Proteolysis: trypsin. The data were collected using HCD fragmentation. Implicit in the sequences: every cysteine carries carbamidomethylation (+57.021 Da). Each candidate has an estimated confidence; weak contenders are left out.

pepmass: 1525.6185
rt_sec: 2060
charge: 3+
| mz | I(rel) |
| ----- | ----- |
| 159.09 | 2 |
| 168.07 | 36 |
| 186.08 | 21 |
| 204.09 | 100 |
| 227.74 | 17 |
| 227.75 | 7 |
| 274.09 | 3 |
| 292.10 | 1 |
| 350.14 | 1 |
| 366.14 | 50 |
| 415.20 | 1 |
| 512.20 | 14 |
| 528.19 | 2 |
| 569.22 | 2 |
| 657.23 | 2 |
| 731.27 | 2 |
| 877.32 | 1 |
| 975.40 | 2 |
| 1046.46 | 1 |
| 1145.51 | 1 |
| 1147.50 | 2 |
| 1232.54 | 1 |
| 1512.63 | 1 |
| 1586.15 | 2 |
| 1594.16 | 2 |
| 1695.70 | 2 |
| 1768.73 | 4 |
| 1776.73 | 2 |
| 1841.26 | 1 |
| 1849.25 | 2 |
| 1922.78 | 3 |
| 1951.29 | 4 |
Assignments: -
Proposed peptide: none found